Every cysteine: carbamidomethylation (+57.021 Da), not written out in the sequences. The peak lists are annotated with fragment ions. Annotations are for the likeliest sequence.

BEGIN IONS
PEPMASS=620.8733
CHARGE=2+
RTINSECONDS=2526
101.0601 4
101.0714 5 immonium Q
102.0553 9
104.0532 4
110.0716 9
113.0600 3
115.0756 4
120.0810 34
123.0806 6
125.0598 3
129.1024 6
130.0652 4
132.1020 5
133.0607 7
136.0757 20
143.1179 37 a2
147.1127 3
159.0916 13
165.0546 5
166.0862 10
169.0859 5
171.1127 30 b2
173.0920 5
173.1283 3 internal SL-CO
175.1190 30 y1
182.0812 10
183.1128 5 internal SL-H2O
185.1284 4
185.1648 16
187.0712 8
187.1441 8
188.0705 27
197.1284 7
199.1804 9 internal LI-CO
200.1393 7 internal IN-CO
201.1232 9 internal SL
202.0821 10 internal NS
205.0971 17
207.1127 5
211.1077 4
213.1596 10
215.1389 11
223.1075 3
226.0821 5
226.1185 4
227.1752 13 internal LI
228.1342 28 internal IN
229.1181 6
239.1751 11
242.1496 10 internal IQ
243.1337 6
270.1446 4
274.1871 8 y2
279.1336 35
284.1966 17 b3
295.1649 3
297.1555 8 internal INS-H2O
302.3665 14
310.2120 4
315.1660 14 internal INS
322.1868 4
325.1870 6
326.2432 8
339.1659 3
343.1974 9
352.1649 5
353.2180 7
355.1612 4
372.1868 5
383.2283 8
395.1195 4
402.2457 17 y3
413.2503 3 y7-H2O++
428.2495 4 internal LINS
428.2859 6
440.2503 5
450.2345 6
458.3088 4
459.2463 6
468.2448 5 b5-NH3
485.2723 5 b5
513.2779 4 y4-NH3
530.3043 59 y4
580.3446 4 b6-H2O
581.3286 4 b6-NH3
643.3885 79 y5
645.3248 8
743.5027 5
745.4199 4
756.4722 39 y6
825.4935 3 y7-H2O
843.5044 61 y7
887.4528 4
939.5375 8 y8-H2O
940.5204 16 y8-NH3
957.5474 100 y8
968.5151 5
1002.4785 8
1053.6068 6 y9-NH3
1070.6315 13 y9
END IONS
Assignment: GLINSLIQQVR [0.99]
PTMs: none
Chemical formula: C54H97N17O16
Mass error: +1.7 ppm
Share of listed intensity explained: 57%
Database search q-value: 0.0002
Termini: one end was not made by the enzyme
Order not fixed by the main ion series: G1-L2

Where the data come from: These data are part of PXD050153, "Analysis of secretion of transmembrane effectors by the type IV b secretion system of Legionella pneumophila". The material is from Legionella pneumophila. Protease used: trypsin. Fragment spectra were generated by HCD and measured on Q Exactive.